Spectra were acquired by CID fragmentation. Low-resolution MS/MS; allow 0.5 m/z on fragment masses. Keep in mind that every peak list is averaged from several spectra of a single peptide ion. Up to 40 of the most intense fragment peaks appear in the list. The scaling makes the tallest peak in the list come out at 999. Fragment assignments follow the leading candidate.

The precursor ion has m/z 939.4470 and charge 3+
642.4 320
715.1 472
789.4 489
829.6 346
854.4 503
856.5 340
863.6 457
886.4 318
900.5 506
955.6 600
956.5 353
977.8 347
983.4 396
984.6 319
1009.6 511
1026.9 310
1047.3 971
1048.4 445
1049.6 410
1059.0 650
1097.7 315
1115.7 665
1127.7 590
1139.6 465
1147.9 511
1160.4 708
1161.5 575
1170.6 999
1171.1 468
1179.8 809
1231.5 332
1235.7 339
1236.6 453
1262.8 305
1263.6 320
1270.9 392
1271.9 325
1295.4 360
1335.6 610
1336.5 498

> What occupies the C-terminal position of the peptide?
Lysine, K.

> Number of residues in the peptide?
Its length is 25 residues.

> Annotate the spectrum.
y6 642.4
y7 789.4
y9 1047.3
y10 1160.4
y11 1231.5
y18²⁺ 1009.6
y19²⁺ 1059.0
y20²⁺ 1115.7
y21²⁺ 1179.8
y23³⁺ 863.6
b8 955.6
b22²⁺ 1235.7
b24²⁺ 1335.6
b8 M+1 956.5
y9 M+1 1048.4
y10 M+1 1161.5

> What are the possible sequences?
VEMVQIVRPEDSMAALEEM(ox)TGHAEK (confidence 98%)

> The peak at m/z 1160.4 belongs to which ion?
Identity of m/z 1160.4: y10 - the last 10 residues (LEEMTGHAEK), charge 1+.